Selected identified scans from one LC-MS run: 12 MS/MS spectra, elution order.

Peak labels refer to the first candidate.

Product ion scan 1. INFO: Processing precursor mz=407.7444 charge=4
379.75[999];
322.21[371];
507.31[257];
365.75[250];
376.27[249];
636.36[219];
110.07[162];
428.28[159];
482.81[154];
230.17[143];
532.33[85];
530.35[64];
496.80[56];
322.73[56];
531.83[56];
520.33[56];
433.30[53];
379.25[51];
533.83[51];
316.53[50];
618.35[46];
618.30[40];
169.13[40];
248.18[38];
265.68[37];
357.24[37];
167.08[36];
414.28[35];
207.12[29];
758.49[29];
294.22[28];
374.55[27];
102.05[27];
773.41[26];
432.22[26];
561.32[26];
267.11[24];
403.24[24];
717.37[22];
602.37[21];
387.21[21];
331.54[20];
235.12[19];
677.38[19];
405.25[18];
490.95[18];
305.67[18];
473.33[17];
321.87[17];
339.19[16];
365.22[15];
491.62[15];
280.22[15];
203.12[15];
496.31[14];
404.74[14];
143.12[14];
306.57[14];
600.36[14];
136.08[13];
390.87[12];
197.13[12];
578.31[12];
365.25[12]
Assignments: y1+ +K[TMT6plex] 376.27 | y2+ +M 507.31 | y3+ +E 636.36 | y4+ +H 773.41 | y4++ 387.21 | b1++ +[TMT6plex]-K[TMT6plex] 294.22 | b2++ +G 322.73 | b3+ +N 758.49 | b3++ 379.75 | b4++ +P 428.28 | b5++ +H 496.80 | b5+++ 331.54 | b6++ +E 561.32 | b6+++ 374.55 | y3-H2O+ 618.35 | prec-H2O++++ 403.24 | internal PH-CO 207.12 | internal PH 235.12 | imm(E) 102.05 | imm(H) 110.07 | tag ion 230.17
Possible identities:
1) [TMT6plex]-K[TMT6plex]GNPHEMK[TMT6plex], 0.99
Cleavages seen: 7 of 7
Source protein: NADH dehydrogenase [ubiquinone] 1 alpha subcomplex subunit 10, mitochondrial (NDUFA10, A0ABI7X5N5)

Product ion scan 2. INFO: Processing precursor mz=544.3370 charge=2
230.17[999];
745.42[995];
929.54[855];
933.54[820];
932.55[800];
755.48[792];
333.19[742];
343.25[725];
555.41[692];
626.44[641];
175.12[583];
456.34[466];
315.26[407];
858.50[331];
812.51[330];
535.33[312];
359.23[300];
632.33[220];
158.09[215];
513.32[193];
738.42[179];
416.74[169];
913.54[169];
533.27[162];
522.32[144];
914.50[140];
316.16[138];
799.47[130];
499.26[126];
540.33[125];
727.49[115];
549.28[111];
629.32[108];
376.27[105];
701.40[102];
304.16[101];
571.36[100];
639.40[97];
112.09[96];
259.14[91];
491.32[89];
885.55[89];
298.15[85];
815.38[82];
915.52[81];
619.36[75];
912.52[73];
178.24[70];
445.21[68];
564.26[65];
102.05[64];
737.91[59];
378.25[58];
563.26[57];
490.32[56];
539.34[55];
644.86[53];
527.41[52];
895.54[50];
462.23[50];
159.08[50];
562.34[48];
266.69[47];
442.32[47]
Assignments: y1+ +R 175.12 | y3+ +GT 333.19 | y4+ +E 462.23 | y5+ +A 533.27 | y6+ +V 632.33 | y7+ +L 745.42 | b1+ +[TMT6plex]-I 343.25 | b2+ +L 456.34 | b3+ +V 555.41 | b4+ +A 626.44 | b5+ +E 755.48 | b6+ +G 812.51 | y1-NH3+ 158.09 | y2-NH3+ 259.14 | y3-NH3+ 316.16 | y4-NH3+ 445.21 | b7-H2O+ 895.54 | a1+ 315.26 | a3+ 527.41 | a5+ 727.49 | prec-H2O++ 535.33 | internal GT 159.08 | imm(E) 102.05 | imm(R-NH3) 112.09 | tag ion 230.17
Possible identities:
1) [TMT6plex]-ILVAEGTR, 0.99
Cleavages seen: 7 of 7
Source protein: Acetyltransferase component of pyruvate dehydrogenase complex (DLAT, A0ABI7ZC99)

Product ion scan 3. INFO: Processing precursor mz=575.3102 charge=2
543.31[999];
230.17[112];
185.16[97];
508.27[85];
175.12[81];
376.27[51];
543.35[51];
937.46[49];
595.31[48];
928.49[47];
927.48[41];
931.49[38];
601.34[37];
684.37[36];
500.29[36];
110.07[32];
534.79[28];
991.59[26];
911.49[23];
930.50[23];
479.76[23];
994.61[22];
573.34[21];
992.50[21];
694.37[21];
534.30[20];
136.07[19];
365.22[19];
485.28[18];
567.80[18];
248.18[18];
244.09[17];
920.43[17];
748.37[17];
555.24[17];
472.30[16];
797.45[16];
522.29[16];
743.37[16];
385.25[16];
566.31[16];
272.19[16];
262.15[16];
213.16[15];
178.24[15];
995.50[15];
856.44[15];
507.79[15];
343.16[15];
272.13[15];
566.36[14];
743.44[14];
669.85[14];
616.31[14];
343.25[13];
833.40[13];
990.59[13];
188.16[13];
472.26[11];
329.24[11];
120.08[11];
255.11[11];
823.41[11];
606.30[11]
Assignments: y1+ +R 175.12 | b1+ +[TMT6plex]-L 343.25 | b2+ +E 472.30 | b3+ +E 601.34 | b4+ +M[Oxidation] 748.37 | y2-NH3+ 272.13 | y4-CH4SO+ 485.28 | y6-CH4SO+ 743.37 | b4-CH4SO+ 684.37 | b5-CH4SO+ 797.45 | b6-CH4SO+ 911.49 | a3+ 573.34 | prec-CH4SO++ 543.31 | prec-H2O++ 566.31 | tag ion 230.17
Possible identities:
1) [TMT6plex]-LEEM[Oxidation]LNR, 0.90
Cleavages seen: 5 of 6
Source protein: Serpin domain-containing protein (SERPINA4, A0ABI7Y024)

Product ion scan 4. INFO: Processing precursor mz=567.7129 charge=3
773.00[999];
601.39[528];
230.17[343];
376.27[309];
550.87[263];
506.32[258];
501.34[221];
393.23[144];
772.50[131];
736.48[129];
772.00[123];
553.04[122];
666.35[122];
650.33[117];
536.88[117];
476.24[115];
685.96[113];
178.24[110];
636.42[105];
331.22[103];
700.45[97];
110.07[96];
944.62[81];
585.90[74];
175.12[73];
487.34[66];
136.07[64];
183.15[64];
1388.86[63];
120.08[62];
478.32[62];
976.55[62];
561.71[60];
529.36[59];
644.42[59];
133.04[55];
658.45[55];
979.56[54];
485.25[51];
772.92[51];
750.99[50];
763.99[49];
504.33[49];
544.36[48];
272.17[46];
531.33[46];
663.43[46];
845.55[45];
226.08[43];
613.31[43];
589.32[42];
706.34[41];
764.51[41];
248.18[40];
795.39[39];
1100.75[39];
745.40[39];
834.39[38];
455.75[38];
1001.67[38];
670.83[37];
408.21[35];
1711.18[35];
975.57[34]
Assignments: y1+ +K[TMT6plex] 376.27 | y2+ +Q 504.33 | y3+ +P 601.39 | y4+ +V 700.45 | y5++ +K[TMT6plex] 529.36 | y6++ +I 585.90 | y7++ +T 636.42 | y8++ +V 685.96 | b1+ +[TMT6plex]-T 331.22 | b3+ +VT 531.33 | b4+ +I 644.42 | b5+ +K[TMT6plex] 1001.67 | b5++ 501.34 | b6+ +V 1100.75 | b6++ 550.87 | b8++ +PQ 663.43 | prec-H2O+++ 561.71 | tag ion 230.17
Possible identities:
1) [TMT6plex]-TVTIK[TMT6plex]VPQK[TMT6plex], 0.99
Cleavages seen: 8 of 8
Source protein: Aldehyde dehydrogenase domain-containing protein (ALDH2, A0ABI8ACZ5)

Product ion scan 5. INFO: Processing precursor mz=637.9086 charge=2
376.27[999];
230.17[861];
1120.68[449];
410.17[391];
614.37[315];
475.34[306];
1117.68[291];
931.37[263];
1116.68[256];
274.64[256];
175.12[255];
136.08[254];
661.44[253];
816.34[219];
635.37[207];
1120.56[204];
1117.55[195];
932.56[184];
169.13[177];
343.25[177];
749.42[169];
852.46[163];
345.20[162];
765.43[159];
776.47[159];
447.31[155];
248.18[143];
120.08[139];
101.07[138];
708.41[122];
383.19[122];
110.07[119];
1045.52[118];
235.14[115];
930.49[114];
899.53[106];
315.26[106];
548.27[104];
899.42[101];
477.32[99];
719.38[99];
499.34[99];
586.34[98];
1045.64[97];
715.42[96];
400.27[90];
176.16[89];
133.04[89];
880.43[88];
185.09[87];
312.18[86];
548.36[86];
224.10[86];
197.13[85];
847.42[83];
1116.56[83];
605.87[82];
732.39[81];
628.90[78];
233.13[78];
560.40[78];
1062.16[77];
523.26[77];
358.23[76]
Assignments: y1+ +K[TMT6plex] 376.27 | y2+ +A 447.31 | y4+ +TI 661.44 | y5+ +D 776.47 | y7+ +GV 932.56 | b1+ +[TMT6plex]-L 343.25 | b2+ +G 400.27 | b3+ +V 499.34 | b4+ +D 614.37 | b5+ +T 715.42 | b7+ +IA 899.53 | a1+ 315.26 | prec-H2O++ 628.90 | tag ion 230.17
Possible identities:
1) [TMT6plex]-LGVDTIAK[TMT6plex], 0.99
Cleavages seen: 7 of 7
Source protein: UBX domain-containing protein (UBXN6, A0ABI8AR73)

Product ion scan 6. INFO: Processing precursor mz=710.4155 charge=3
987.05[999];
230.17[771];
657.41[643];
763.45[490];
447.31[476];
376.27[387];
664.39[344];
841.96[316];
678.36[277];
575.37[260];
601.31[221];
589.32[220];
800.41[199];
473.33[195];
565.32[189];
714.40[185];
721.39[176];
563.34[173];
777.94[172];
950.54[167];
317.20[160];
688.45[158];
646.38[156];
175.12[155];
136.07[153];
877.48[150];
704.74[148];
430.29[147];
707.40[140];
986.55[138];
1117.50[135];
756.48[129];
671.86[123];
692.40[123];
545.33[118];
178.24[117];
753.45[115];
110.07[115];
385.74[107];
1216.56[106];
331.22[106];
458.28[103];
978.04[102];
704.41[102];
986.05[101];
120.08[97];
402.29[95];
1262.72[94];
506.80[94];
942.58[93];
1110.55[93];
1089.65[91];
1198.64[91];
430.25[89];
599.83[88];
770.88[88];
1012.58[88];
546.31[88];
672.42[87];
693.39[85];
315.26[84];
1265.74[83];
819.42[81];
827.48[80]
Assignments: y1+ +K[TMT6plex] 376.27 | y2+ +A 447.31 | y3+ +Q 575.37 | y4+ +L 688.45 | b2+ +[TMT6plex]-AE 430.25 | b5++ +ALR 385.74 | b7++ +IE 506.80 | b9++ +GE 599.83 | b11++ +GS 671.86 | b12++ +V 721.39 | b13++ +L 777.94 | b14++ +Q 841.96 | b15++ +A 877.48 | y2-NH3+ 430.29 | b5-NH3+ 753.45 | prec-H2O+++ 704.41 | prec-NH3+++ 704.74 | tag ion 230.17
Possible identities:
1) [TMT6plex]-AEALRIEGEGSVLQAK[TMT6plex], 0.99
Cleavages seen: 9 of 15

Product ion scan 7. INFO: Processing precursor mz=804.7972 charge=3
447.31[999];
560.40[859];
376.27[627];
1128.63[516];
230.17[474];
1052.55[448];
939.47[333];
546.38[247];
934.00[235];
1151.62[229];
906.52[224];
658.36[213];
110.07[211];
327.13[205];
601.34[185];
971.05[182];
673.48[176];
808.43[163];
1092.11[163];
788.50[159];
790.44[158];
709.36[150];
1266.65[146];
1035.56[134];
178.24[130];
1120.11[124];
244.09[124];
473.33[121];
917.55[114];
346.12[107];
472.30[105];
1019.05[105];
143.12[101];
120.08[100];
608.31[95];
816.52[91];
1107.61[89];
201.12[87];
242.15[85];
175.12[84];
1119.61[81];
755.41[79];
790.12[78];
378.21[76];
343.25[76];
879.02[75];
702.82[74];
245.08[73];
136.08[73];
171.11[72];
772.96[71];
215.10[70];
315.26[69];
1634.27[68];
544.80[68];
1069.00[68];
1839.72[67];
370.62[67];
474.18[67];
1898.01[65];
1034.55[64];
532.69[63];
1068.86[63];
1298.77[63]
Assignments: y1+ +K[TMT6plex] 376.27 | y3+ +GL 546.38 | y15++ 906.52 | y16++ +E 971.05 | y17++ +E 1035.56 | b1+ +[TMT6plex]-L 343.25 | b2+ +E 472.30 | b3+ +E 601.34 | b4+ +G 658.36 | b5+ +P 755.41 | b15++ 934.00 | b17++ +GL 1019.05 | a1+ 315.26 | tag ion 230.17
Possible identities:
1) [TMT6plex]-LEEGPPVTTVLTREDGLK[TMT6plex], 0.90
Cleavages seen: 7 of 17
Source protein: Pyruvate dehydrogenase E1 component subunit alpha (PDHA1, A0ABI7VXN4)

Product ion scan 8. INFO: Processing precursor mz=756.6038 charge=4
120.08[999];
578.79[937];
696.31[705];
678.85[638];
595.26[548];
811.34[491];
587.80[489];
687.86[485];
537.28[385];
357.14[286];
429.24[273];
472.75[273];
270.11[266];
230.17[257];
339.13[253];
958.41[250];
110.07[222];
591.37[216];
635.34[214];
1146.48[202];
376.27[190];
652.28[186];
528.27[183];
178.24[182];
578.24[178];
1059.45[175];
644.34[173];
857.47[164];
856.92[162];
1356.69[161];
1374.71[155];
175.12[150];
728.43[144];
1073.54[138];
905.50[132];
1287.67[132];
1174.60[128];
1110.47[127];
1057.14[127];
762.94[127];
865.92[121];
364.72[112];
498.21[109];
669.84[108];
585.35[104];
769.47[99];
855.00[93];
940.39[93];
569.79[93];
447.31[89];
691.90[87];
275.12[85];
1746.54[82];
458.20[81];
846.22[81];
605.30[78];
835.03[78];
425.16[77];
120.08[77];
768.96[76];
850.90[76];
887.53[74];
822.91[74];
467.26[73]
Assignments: y1+ +R 175.12 | y3+ +YC[Carbamidomethyl] 498.21 | y4+ +P 595.26 | y5+ +T 696.31 | y6+ +D 811.34 | y7+ +F 958.41 | y8+ +T 1059.45 | y9+ +S 1146.48 | b3+ +[TMT6plex]-ITF 591.37 | b4+ +H 728.43 | b4++ 364.72 | b5+ +E 857.47 | b5++ 429.24 | b6++ +S 472.75 | b7+ +E 1073.54 | b7++ 537.28 | b8+ +T 1174.60 | b8++ 587.80 | b9+ +L 1287.67 | b9++ 644.34 | b10+ +S 1374.71 | b10++ 687.86 | b14++ 865.92 | y4-NH3+ 578.24 | y7-H2O+ 940.39 | b7-H2O++ 528.27 | b8-H2O++ 578.79 | b9-H2O++ 635.34 | b10-H2O+ 1356.69 | b10-H2O++ 678.85 | b14-H2O++ 856.92 | internal PGD 270.11 | internal SPGD 357.14 | imm(H) 110.07 | imm(F) 120.08 | tag ion 230.17
Possible identities:
1) [TMT6plex]-ITFHESETLSPGDSFSTFDTPYC[Carbamidomethyl]R, 0.99
Cleavages seen: 17 of 23
Source protein: Omega-amidase NIT2 (NIT2, A0ABI7X7W6)

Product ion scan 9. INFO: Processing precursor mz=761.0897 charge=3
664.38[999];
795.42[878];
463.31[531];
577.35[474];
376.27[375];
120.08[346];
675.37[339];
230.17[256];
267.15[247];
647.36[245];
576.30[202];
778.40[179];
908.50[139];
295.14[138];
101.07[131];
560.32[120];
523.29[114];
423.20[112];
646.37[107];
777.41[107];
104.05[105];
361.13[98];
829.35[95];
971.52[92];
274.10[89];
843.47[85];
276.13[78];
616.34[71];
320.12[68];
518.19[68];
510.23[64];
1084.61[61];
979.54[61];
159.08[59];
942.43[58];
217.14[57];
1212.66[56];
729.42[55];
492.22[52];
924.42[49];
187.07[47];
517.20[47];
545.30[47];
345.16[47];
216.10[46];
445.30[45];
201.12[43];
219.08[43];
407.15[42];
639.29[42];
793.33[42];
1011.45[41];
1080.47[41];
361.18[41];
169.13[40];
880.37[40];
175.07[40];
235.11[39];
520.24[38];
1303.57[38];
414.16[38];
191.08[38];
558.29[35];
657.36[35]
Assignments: y3+ +GER 361.18 | y5+ +AL 545.30 | y6+ +A 616.34 | y7+ +L 729.42 | y8+ +N 843.47 | y9+ +Q 971.52 | y10+ +L 1084.61 | y11+ +Q 1212.66 | b4+ 576.30 | b5+ +V 675.37 | b4-H2O+ 558.29 | b5-H2O+ 657.36 | internal AGS 216.10 | internal PPSLQ 523.29 | imm(Q) 101.07 | imm(M) 104.05 | tag ion 230.17
Possible identities:
1) [TMT6plex]-MAGSVPPSLQLQNLAALGER, 0.99
Cleavages seen: 10 of 19
Source protein: Aspartate dehydrogenase domain-containing protein (A0ABI8AKY7)

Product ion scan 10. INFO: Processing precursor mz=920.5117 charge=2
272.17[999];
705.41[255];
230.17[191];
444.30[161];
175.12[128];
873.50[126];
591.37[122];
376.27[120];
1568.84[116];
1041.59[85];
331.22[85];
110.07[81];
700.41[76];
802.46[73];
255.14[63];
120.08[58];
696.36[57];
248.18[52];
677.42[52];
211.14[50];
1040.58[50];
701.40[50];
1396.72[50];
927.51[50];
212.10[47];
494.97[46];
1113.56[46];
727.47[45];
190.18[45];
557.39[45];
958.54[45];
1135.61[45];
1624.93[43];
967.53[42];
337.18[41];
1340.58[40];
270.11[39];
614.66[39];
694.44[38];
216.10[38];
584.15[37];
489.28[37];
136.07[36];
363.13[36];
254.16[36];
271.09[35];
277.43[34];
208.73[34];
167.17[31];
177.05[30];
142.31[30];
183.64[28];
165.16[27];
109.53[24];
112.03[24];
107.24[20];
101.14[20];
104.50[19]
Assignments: y1+ +R 175.12 | y2+ +P 272.17 | y9+ 967.53 | y11+ +PA 1135.61 | y13+ +FN 1396.72 | b1+ +[TMT6plex]-T 331.22 | b2+ +L 444.30 | b3+ +F 591.37 | b4+ +N 705.41 | b5+ +P 802.46 | b6+ +A 873.50 | b8+ +PA 1041.59 | b13+ 1568.84 | y2-H2O+ 254.16 | y2-NH3+ 255.14 | a4+ 677.42 | internal NP 212.10 | internal PAPA 337.18 | imm(F) 120.08 | tag ion 230.17
Possible identities:
1) [TMT6plex]-TLFNPAPAIADLDPR, 0.99
Cleavages seen: 9 of 14
Source protein: Ribokinase (RBKS, A0ABI7X180)

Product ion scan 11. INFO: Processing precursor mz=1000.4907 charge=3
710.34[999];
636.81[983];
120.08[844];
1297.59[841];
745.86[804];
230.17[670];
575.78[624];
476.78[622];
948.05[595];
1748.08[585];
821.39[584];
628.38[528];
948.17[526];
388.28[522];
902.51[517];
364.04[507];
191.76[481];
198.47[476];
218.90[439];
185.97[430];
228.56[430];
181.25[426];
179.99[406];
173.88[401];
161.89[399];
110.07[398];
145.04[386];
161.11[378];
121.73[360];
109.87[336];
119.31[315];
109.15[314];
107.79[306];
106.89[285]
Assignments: y11++ 575.78 | y12+ +F 1297.59 | b4+ 628.38 | b9++ 636.81 | b10++ +F 710.34 | b11++ +A 745.86 | imm(H) 110.07 | imm(F) 120.08 | tag ion 230.17
Possible identities:
1) [TMT6plex]-AVLDYHDDNFAIVFAAMGVNMETAR, 0.90
Cleavages seen: 6 of 24
Source protein: Vacuolar proton pump subunit B (ATP6V1B1, A0ABI7XNK7)

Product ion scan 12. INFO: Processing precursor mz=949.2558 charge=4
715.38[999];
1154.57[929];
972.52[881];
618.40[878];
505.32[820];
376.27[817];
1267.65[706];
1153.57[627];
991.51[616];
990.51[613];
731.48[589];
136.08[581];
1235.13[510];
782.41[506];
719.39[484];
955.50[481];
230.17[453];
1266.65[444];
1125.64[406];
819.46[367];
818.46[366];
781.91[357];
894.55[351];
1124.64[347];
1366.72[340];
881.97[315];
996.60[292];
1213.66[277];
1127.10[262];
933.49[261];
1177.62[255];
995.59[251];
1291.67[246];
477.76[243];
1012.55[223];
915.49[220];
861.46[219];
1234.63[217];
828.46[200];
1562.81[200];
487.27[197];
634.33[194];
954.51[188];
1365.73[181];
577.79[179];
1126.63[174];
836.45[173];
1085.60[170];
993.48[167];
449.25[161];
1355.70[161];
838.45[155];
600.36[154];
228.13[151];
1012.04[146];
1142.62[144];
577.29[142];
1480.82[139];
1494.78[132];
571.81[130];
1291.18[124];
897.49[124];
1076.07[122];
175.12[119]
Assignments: y1+ +R 175.12 | y7+ 993.48 | y10+ +PK[TMT6plex]D 1562.81 | y10++ 781.91 | y11++ +L 838.45 | y12++ +S 881.97 | y13++ +F 955.50 | y14++ +L 1012.04 | y15++ +Q 1076.07 | y18++ +DTT 1234.63 | y19++ +I 1291.18 | b3+ +[TMT6plex]-EGA 487.27 | b4+ +L 600.36 | b5+ +D 715.38 | b6+ +L 828.46 | b7+ +S 915.49 | b8+ +G 972.52 | b9+ +L 1085.60 | b10+ +G 1142.62 | b11+ +A 1213.66 | b7-H2O+ 897.49 | b8-H2O+ 954.51 | internal GLG 228.13 | tag ion 230.17 | y10++ isotope 782.41 | y14++ isotope 1012.55 | y18++ isotope 1235.13 | y19++ isotope 1291.67
Possible identities:
1) [TMT6plex]-EGALDLSGLGAIDTTQLFSLPK[TMT6plex]DFWEQEVR, 0.99
Cleavages seen: 18 of 29
Source protein: phosphoenolpyruvate carboxykinase (GTP) (PCK2, A0ABI7ZXR9)

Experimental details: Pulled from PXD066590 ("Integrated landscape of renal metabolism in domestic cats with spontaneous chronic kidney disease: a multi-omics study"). Species: Felis catus. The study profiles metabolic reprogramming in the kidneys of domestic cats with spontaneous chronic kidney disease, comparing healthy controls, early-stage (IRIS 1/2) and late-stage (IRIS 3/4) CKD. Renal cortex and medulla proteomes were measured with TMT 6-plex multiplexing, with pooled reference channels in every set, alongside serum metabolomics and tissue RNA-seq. Experimental condition: material: kidney cortex. The protease used was trypsin. Recorded on Orbitrap Fusion Lumos.